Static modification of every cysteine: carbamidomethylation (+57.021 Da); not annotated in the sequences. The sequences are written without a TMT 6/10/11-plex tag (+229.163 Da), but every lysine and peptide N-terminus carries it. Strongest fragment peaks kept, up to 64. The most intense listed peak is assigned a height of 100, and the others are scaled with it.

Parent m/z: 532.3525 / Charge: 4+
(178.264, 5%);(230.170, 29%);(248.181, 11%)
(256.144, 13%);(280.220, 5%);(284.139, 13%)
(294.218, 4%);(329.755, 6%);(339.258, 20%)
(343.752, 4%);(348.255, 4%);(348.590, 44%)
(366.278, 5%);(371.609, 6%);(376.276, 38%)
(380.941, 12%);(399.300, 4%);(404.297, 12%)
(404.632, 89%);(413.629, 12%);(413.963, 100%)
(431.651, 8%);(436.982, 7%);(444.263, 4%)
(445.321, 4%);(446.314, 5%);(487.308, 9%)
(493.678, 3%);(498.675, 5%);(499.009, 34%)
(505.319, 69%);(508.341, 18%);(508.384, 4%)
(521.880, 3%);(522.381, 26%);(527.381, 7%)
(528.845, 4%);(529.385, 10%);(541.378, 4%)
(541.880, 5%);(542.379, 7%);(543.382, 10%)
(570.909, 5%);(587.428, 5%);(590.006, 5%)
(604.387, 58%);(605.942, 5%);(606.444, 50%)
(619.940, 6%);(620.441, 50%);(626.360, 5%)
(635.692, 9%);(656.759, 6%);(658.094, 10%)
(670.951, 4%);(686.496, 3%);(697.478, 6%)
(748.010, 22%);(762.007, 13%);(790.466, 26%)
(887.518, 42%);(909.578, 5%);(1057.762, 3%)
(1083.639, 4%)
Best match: KVKPVPWVEK
Conf.: confident
Mods: only the fixed ones
Formula: C91[13C]16H176N18[15N]4O21
Calculated monoisotopic mass: 2125.3799 Da
Precursor error: +0.5 ppm
Intensity explained: 58%
Cleavages seen: 9 of 9
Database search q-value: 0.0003
Measured neutral mass: 2125.381 Da
Residues whose order the peaks leave open: none
Ions assigned: 376.28: y1 | 505.32: y2 | 604.39: y3 | 790.47: y4 | 887.52: y5 | 444.26: y5^2+ | 1083.64: y7 | 587.43: b1 | 294.22: b1^2+ | 686.50: b2 | 343.75: b2^2+ | 522.38: b3^2+ | 348.59: b3^3+ | 570.91: b4^2+ | 380.94: b4^3+ | 620.44: b5^2+ | 413.96: b5^3+ | 446.31: b6^3+ | 762.01: b7^2+ | 508.34: b7^3+ | 487.31: y2-H2O | 256.14: int PW-CO | 284.14: int PW | 230.17: intact tag

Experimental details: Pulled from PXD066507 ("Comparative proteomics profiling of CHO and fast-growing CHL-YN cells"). Source species: Cricetulus griseus. Experimental condition: tmt channels: CHO-K1-IgG cells, CHL-YN-IgG cells, lung tissue (triplicates); fraction: 23. Proteins were subjected to digestion with trypsin. Instrument used: Orbitrap Fusion Lumos. Fragmentation used: HCD.